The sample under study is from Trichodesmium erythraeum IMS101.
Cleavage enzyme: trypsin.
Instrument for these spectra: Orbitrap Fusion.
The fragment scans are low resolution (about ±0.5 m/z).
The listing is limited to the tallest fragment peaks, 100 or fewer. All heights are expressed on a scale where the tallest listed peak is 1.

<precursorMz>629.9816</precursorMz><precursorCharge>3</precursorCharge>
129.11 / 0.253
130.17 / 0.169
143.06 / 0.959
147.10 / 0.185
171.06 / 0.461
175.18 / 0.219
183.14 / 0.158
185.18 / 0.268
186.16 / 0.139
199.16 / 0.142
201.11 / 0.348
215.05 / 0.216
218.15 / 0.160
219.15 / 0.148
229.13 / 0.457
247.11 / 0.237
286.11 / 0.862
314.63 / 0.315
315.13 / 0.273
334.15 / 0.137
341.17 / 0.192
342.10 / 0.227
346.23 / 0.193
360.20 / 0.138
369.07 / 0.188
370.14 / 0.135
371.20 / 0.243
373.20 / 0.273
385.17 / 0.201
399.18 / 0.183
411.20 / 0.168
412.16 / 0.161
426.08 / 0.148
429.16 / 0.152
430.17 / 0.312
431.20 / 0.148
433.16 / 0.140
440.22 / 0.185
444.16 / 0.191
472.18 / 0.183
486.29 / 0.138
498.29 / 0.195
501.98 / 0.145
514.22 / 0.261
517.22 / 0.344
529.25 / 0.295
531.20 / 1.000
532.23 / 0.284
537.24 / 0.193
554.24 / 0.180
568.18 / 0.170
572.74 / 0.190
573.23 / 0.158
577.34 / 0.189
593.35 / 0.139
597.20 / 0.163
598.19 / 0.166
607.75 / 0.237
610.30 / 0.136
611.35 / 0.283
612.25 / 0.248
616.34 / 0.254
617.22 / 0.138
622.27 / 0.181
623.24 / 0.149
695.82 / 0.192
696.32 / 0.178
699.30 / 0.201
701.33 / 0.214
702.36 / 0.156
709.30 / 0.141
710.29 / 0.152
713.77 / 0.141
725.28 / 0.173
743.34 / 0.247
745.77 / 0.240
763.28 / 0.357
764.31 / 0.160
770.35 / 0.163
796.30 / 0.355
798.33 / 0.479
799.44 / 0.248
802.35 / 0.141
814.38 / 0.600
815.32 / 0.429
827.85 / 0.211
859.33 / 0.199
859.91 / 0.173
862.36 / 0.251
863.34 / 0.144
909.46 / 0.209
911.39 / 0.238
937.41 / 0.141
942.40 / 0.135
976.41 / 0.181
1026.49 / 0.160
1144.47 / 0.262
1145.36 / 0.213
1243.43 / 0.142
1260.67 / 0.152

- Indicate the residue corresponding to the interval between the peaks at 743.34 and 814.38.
  The match is alanine (A): gap 71.04, residue mass 71.04.

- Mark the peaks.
  y1	175.18
y4	531.20
y5^2	314.63
y6	743.34
y7	814.38
y8	942.40
y8^2	472.18
y10	1144.47
y10^2	572.74
y12^2	695.82
y13^2	745.77
y14^2	802.35
y15^2	859.33
b2	171.06
b3	286.11
b4	399.18
b5	498.29
y4-17	514.22
y5-18	610.30
y6-18	725.28
y7-18	796.30
a2	143.06
a4	371.20
y4 13C	532.23
y10 13C	1145.36

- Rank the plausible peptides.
  GLDLVM[Oxidation]VSDKADPPVC[Carbamidomethyl]R
Confidence: near certain
Competing matches: -